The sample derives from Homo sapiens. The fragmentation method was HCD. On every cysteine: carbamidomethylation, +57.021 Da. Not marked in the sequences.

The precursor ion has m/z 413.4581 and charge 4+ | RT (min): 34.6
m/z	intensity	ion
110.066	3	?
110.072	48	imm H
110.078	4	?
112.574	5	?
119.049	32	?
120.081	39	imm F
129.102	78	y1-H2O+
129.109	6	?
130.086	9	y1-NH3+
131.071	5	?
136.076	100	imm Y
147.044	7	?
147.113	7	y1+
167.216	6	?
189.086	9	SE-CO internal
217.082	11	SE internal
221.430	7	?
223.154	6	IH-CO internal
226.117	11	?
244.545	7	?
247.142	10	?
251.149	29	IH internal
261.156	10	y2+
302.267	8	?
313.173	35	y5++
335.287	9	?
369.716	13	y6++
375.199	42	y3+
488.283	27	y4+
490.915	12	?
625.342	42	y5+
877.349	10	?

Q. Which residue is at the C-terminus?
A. K (lysine).

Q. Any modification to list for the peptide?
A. Nope.

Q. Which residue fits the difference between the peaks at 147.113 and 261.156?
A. The step is 114.043; asparagine (N) has residue mass 114.043 and matches it.

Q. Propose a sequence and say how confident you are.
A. YKSEEEFIHINNK (near certain)

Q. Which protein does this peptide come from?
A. Lysine--tRNA ligase (KARS1, Q15046), residues 163 to 175.

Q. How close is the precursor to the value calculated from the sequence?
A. The expected m/z is 413.4585, making the error -1.0 ppm.

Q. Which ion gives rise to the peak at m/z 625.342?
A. For m/z 625.342, the assignment is y5+: the last 5 residues (HINNK), charge 1+.

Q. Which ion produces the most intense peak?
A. m/z 136.076, ion imm Y, the immonium ion of tyrosine.